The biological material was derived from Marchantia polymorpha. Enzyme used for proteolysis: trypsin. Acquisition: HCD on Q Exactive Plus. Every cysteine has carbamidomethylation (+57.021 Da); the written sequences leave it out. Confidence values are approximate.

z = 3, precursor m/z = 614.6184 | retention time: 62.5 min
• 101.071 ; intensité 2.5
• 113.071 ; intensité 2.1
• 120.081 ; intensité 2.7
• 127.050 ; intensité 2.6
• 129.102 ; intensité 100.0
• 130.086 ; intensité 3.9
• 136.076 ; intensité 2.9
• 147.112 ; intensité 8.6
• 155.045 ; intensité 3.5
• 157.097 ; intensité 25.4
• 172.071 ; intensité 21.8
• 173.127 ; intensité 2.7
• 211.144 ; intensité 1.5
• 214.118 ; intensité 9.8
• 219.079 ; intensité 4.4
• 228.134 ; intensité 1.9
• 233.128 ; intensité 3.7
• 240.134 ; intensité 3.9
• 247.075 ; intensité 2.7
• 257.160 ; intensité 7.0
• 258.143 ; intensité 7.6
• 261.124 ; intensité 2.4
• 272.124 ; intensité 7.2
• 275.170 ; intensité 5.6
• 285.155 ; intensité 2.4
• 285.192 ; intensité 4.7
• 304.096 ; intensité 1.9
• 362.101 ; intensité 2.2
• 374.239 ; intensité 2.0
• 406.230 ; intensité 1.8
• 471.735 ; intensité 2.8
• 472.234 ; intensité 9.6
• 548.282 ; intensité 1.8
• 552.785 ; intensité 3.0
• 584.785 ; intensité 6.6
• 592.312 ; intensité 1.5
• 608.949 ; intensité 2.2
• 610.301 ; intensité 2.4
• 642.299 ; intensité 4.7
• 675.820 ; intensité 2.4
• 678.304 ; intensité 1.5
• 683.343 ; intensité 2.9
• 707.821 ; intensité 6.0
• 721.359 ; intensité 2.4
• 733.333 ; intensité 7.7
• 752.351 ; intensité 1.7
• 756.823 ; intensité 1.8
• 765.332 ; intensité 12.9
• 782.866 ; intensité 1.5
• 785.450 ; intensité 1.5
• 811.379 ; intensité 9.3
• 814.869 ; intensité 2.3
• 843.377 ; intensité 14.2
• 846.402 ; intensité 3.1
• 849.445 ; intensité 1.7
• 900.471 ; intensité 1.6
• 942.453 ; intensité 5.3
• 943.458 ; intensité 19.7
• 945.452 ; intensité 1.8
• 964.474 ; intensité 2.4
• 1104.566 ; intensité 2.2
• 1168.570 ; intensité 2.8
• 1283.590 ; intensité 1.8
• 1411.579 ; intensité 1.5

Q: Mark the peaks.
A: 101.071 -> imm Q | 120.081 -> imm F | 129.102 -> a2 | 130.086 -> y1-NH3 | 147.112 -> y1 | 157.097 -> b2 | 214.118 -> b3 | 219.079 -> internal M[Oxidation]A | 228.134 -> internal VQ | 247.075 -> internal DM | 257.160 -> y2-H2O | 258.143 -> y2-NH3 | 272.124 -> internal GVD | 275.170 -> y2 | 304.096 -> internal MDG | 362.101 -> internal DMD | 374.239 -> y3 | 552.785 -> y10-CH4SO^2+ | 584.785 -> y10^2+ | 592.312 -> y5 | 610.301 -> y11-CH4SO^2+ | 642.299 -> y11^2+ | 675.820 -> y12-CH4SO^2+ | 707.821 -> y12^2+ | 721.359 -> y6 | 733.333 -> y13-CH4SO^2+ | 756.823 -> y13-NH3^2+ | 765.332 -> y13^2+ | 782.866 -> y14-CH4SO^2+ | 785.450 -> y7-CH4SO | 811.379 -> y15-CH4SO^2+ | 814.869 -> y14^2+ | 843.377 -> y15^2+ | 849.445 -> y7 | 900.471 -> y8-CH4SO | 964.474 -> y8 | 1104.566 -> y10-CH4SO | 1168.570 -> y10 | 1283.590 -> y11

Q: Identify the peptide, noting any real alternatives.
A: GVGVDMDGFDKEM[Oxidation]AVQK (very strong)

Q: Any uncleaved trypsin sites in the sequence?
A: Uncut after K11; total 1.

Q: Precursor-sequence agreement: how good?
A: The theoretical m/z is 614.6185, which gives an error of -0.1 ppm.